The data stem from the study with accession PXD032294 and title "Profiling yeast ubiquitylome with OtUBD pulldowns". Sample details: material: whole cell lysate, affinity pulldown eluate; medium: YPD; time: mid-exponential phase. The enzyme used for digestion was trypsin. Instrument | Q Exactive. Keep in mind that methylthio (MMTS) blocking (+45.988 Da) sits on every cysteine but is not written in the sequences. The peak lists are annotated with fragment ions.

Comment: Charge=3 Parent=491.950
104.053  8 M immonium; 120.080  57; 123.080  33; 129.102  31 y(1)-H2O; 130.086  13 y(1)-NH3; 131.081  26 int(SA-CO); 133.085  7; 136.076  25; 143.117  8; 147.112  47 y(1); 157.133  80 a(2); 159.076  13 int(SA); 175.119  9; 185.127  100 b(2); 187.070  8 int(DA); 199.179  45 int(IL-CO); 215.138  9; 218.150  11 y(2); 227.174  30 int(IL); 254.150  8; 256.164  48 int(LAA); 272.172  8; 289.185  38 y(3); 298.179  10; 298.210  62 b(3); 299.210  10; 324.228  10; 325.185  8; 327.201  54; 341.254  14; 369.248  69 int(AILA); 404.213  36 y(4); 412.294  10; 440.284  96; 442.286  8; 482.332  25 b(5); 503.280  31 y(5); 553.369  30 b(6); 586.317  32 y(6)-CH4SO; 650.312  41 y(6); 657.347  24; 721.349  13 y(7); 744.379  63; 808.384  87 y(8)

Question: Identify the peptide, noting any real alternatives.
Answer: IAILAAISAM(ox)VDAAK
Certainty: 0.99

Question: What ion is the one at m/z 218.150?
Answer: The ion observed at m/z 218.150 is y(2). It represents the last 2 residues (AK), charge 1+.

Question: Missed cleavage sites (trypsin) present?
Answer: The peptide contains none.

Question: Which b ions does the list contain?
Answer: b2, b3, b5 and b6.

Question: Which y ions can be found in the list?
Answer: y1, y2, y3, y4, y5, y6, y7 and y8.